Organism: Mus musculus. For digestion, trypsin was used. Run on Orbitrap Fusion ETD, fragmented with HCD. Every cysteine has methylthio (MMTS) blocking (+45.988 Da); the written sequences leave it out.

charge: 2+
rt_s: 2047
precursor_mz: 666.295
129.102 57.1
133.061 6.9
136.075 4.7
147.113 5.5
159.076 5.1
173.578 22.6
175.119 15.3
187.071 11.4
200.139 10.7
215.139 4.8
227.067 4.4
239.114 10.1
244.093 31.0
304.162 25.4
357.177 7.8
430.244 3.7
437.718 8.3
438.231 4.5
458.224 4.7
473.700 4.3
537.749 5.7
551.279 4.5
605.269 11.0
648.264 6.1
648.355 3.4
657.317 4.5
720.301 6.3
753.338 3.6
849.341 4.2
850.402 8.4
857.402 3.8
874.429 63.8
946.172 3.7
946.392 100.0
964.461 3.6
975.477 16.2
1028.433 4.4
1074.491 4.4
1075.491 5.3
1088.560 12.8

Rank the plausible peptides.
DAAKPEDWDER
Confidence: secure, 99%

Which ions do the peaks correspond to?
159.076 [a2], 175.119 [y1], 187.071 [b2], 304.162 [y2], 473.700 [y7^2+], 537.749 [y8^2+], 605.269 [y4], 720.301 [y5], 849.341 [y6], 946.392 [y7], 1028.433 [b9], 1074.491 [y8], 1075.491 [y8 M+1]